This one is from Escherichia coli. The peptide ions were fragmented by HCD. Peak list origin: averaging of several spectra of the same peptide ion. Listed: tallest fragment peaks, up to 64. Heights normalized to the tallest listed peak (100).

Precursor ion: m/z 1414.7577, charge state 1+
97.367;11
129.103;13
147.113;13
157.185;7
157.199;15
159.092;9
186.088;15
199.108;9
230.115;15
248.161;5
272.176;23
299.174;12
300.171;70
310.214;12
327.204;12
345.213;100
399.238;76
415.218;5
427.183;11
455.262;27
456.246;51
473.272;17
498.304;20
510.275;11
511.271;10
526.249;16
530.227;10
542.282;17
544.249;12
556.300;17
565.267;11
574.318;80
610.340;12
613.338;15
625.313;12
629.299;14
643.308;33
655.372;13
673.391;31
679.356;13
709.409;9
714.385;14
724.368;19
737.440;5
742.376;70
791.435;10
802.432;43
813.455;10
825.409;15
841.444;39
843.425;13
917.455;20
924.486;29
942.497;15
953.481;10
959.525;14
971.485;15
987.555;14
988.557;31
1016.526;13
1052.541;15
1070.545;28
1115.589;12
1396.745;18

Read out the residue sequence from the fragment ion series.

Precursor neutral mass is 1413.750 Da (m/z 1414.7577, charge state 1+).

y series, read from the C-terminus, starting from water plus a proton (19.018):
y1 147.113: +128.095 = K
y2 248.161: +101.048 = T
y3 345.213: +97.052 = P
y4 473.272: +128.059 = Q
y5 574.318: +101.046 = T
y6 673.391: +99.073 = V
y7 802.432: +129.041 = E
y8 917.455: +115.023 = D
y9 1016.526: +99.071 = V
y10 1115.589: +99.063 = V
MH+ exceeds the last y ion by 299.17, corresponding to a gap, perhaps L/I + W

Stepping through the b ions from the N-terminus, beginning from a proton (1.007):
b2 300.171: +299.164 = a gap, perhaps L/I + W
b3 399.238: +99.067 = V
b4 498.304: +99.066 = V
b5 613.338: +115.034 = D
b6 742.376: +129.038 = E
b7 841.444: +99.068 = V
b8 942.497: +101.053 = T
b9 1070.545: +128.048 = Q
Last b ion to whole peptide (MH+, less water): 326.20 = a gap (residues unknown)

Result: [299.164 Da]VVDEVTQPTK, incomplete where a mass is shown.

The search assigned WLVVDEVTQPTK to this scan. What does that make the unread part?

Gap 299.164 -> WL (299.163)
Whole peptide: calculated 1413.750 Da, measured 1413.750.

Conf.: almost certain, 99%
Annotation:
m/z 129.103: y1-H2O
m/z 147.113: y1
m/z 159.092: imm. W
m/z 199.108: int PT
m/z 230.115: int TQ
m/z 248.161: y2
m/z 272.176: a2
m/z 300.171: b2
m/z 327.204: y3-H2O
m/z 345.213: y3
m/z 399.238: b3
m/z 455.262: y4-H2O
m/z 473.272: y4
m/z 498.304: b4
m/z 574.318: y5
m/z 613.338: b5
m/z 655.372: y6-H2O
m/z 673.391: y6
m/z 714.385: a6
m/z 724.368: b6-H2O
m/z 742.376: b6
m/z 802.432: y7
m/z 813.455: a7
m/z 841.444: b7
m/z 917.455: y8
m/z 924.486: b8-H2O
m/z 942.497: b8
m/z 1016.526: y9
m/z 1052.541: b9-H2O
m/z 1070.545: b9
m/z 1115.589: y10
m/z 1396.745: p-H2O